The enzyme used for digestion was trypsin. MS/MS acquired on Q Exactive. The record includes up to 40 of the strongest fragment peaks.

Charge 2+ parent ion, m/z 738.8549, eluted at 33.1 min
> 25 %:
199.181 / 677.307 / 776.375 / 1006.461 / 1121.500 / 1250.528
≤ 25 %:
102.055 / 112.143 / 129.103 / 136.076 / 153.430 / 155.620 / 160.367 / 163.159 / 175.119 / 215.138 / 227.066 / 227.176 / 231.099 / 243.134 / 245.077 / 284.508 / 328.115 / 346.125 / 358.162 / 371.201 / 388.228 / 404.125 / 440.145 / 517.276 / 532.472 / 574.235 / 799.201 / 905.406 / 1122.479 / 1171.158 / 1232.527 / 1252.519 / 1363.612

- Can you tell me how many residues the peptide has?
  Its length is 12 residues.

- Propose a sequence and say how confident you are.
  IIEDTEVC[Carbamidomethyl]ENVR [99%]

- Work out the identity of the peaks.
  102.06 (imm(E)), 175.12 (y1), 199.18 (a2), 215.14 (int IE-CO), 227.07 (int ED-H2O), 227.18 (b2), 231.10 (int TE), 243.13 (int IE), 245.08 (int ED), 328.12 (int EDT-H2O), 346.13 (int EDT), 358.16 (int IED), 371.20 (y3-NH3), 388.23 (y3), 404.13 (int C[Carbamidomethyl]EN), 517.28 (y4), 677.31 (y5), 776.38 (y6), 905.41 (y7), 1006.46 (y8), 1121.50 (y9), 1232.53 (y10-H2O), 1250.53 (y10), 1363.61 (y11)

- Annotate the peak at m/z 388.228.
  You are looking at y3 at m/z 388.228, which corresponds to the last 3 residues (NVR), charge 1+.

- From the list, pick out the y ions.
  y1, y3, y4, y5, y6, y7, y8, y9, y10 and y11.

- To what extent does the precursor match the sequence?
  Calculated m/z 738.8536 implies an error of +1.8 ppm.